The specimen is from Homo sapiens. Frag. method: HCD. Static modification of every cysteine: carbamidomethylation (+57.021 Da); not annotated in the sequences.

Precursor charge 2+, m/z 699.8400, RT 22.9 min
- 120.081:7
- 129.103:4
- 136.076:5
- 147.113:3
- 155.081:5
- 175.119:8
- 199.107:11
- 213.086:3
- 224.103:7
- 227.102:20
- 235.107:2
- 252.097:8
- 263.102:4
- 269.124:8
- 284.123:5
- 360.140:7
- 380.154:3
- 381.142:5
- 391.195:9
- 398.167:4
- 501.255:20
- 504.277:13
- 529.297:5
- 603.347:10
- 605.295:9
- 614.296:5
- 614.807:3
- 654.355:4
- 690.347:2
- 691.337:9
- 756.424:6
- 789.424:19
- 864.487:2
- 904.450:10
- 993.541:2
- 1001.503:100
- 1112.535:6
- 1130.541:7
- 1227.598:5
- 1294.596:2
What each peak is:
internal GP	155.081
y1	175.119
internal PE-CO	199.107
internal PD	213.086
internal PE	227.102
b3-NH3	252.097
b3	269.124
internal GPE	284.123
b4-H2O	380.154
b4-NH3	381.142
y3	391.195
b4	398.167
y8 2+	501.255
y4	504.277
y5	603.347
y10-H2O 2+	605.295
y10 2+	614.296
y6	789.424
y7	904.450
y8	1001.503
y9-H2O	1112.535
y9	1130.541
y10	1227.598
What it could be:
  NGPEPDWVLSER - confident
Chemical formula: C61H91N17O21; Share of listed intensity explained: 79%; Cleavages seen: 9 of 11; Species: Homo sapiens